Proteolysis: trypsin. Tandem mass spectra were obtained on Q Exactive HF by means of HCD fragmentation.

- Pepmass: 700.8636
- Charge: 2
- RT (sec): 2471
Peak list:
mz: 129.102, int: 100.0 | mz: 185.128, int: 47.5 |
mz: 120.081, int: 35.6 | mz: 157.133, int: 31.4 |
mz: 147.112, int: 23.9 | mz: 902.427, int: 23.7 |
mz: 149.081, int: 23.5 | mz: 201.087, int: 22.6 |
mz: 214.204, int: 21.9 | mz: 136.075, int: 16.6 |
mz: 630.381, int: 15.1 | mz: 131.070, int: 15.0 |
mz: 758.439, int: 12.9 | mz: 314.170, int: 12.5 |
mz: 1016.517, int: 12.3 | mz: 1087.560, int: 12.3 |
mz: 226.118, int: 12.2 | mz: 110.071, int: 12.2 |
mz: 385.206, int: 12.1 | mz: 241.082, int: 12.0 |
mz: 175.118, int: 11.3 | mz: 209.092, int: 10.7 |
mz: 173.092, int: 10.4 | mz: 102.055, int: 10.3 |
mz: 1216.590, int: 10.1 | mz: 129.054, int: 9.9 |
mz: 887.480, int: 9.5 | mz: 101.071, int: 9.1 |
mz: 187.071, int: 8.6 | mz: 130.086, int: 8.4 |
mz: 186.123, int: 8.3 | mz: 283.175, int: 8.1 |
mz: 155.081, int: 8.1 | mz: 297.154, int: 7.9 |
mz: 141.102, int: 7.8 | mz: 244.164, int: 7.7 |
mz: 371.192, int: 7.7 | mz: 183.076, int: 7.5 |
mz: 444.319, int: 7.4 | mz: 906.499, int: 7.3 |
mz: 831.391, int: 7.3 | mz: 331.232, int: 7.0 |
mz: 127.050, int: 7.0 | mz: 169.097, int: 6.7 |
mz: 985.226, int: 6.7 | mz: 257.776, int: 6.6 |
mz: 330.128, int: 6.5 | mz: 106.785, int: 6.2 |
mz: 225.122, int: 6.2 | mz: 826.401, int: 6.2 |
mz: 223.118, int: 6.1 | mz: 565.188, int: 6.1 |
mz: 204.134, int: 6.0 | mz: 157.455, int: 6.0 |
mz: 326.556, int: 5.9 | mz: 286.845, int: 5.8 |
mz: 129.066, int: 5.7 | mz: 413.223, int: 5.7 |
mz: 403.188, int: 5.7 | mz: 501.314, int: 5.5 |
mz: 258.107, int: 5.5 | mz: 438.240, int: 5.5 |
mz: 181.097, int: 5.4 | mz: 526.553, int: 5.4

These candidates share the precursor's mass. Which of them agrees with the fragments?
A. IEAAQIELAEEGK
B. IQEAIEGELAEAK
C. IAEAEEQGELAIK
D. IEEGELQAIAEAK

C, that is, IAEAEEQGELAIK.

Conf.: confident, 99%
Peak annotations: 101.071 [imm(Q)], 102.055 [imm(E)], 129.102 [y1-H2O], 130.086 [y1-NH3], 147.112 [y1], 157.133 [a2], 185.128 [b2], 314.170 [b3], 330.128 [internal EAE], 331.232 [y3], 371.192 [internal GELA], 385.206 [b4], 444.319 [y4], 630.381 [y6], 758.439 [y7], 887.480 [y8], 1016.517 [y9], 1087.560 [y10], 1216.590 [y11]